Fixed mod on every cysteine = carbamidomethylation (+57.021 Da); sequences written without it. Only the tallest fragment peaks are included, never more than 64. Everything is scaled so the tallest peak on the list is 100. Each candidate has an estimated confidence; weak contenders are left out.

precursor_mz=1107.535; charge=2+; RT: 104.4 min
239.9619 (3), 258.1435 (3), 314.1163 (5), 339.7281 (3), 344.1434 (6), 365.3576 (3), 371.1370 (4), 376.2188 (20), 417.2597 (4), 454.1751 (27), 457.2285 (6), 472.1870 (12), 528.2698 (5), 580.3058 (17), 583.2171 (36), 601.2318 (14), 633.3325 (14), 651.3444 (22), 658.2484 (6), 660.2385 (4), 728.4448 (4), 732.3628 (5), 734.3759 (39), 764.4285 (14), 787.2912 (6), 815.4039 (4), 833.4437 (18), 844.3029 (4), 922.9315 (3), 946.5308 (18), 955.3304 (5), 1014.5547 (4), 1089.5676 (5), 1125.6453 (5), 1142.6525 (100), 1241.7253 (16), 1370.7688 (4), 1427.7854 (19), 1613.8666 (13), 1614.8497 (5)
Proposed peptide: [Gln->pyro-Glu]-QMAGTEGEGEVPVLVTSENRK (99%)
Formula: C92H152N26O35S
Explained intensity: 73%
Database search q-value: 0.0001
Protein match: Ankyrin-2 (Ank2, Q8C8R3)
Residues the ladder does not order: Q1-A3, P12-V13, S17-E18, N19-K21
Peak assignments: 1142.6525 (y10), 734.3759 (y6), 583.2171 (b6-H2O), 454.1751 (b5-H2O), 1427.7854 (y13), 946.5308 (y8), 833.4437 (y7), 1241.7253 (y11), 601.2318 (b6), 633.3325 (y5), 1613.8666 (y15), 472.1870 (b5), 658.2484 (b7), 787.2912 (b8), 314.1163 (b3), 1125.6453 (y10-NH3), 955.3304 (b10-H2O), 417.2597 (y3), 1370.7688 (y12), 844.3029 (b9), 371.1370 (b4)

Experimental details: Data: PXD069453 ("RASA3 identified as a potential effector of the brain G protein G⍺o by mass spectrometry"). Sample: Mus musculus. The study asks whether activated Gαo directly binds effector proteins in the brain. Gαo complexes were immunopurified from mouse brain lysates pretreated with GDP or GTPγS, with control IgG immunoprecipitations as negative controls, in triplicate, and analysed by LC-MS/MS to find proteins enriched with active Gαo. Conditions of this sample: material: whole brain lysate immunoprecipitate; treatment: anti-Gαo IP, GTPγS; dose: 100 µM nucleotide; extract: gel plug in-gel tryptic digest. Proteolysis: trypsin. Acquisition: HCD on Q Exactive Plus.